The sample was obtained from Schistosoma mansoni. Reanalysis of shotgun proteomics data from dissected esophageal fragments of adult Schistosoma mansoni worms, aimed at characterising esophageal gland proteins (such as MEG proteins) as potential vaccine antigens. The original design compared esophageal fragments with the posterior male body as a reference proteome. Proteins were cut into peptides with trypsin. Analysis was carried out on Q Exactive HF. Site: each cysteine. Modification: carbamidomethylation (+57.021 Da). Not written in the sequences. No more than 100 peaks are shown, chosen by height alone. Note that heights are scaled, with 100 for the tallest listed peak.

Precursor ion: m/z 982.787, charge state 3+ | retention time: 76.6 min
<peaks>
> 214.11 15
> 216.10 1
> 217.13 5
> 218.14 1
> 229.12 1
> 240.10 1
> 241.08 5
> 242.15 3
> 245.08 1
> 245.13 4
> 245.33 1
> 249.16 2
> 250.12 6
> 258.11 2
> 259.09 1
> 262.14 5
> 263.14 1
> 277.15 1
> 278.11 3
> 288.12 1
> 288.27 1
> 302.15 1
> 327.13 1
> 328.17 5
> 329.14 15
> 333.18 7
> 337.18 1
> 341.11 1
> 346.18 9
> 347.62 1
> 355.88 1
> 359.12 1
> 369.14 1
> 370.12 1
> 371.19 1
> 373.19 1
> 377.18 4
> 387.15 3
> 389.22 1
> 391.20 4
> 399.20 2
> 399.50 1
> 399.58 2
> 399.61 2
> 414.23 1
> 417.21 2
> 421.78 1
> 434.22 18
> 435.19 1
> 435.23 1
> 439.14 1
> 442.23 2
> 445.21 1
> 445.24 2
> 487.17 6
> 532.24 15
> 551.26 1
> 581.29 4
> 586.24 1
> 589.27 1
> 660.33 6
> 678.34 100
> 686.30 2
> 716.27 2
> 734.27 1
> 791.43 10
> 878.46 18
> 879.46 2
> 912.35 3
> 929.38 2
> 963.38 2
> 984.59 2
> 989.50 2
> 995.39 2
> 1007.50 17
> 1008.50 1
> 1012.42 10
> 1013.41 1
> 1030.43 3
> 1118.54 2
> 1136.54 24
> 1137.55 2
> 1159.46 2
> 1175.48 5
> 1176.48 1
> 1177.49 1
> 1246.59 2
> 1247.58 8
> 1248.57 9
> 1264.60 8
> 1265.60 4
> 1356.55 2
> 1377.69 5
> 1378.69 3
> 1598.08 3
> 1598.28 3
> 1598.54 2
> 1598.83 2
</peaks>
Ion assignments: 262.14 y2, 333.18 y3, 434.22 y4, 581.29 y5, 678.34 y6, 791.43 y7, 878.46 y8, 1007.50 y9, 1136.54 y10, 1264.60 y11, 1377.69 y12, 329.14 b3, 442.23 b4, 686.30 b6, 929.38 b8, 1030.43 b9, 660.33 y6-H2O, 989.50 y9-H2O, 1118.54 y10-H2O, 1246.59 y11-H2O, 1247.58 y11-NH3, 912.35 b8-NH3, 1012.42 b9-H2O, 1175.48 b10-H2O, 414.23 a4, 217.13 int(PF-CO), 229.12 int(DI), 240.10 int(QE-H2O), 241.08 int(EE-H2O), 242.15 int(LQ), 245.08 int(ED), 245.13 int(PF), 249.16 int(YL-CO), 250.12 int(NY-CO), 258.11 int(QE), 259.09 int(EE), 263.14 int(YV), 277.15 int(YL), 278.11 int(NY), 288.12 int(TAD), 328.17 int(PFT-H2O), 341.11 int(EDN-H2O), 346.18 int(PFT), 359.12 int(EDN), 369.14 int(QEE-H2O), 371.19 int(LQE), 377.18 int(YVN), 387.15 int(QEE), 391.20 int(NYL), 417.21 int(PFTA), 435.19 int(FTAD), 445.24 int(SLPF), 532.24 int(PFTAD), 218.14 int(PF-CO) 13C, 435.23 y4 13C, 879.46 y8 13C, 1008.50 y9 13C, 1013.41 b9-H2O 13C, 1137.55 y10 13C, 1176.48 b10-H2O 13C, 1177.49 b10-H2O 13C2, 1265.60 y11 13C, 1378.69 y12 13C
Matches:
* NVDIEDNETYVNYLQEESLPFTADK [near certain]
Mods: none
Molecular formula: C129H192N30O49
Source protein: Erythrocyte membrane protein, putative (A0A5K4F7L8)
Protein positions: 943-967
Taxon: Schistosoma mansoni
Observed mass: 2945.339 Da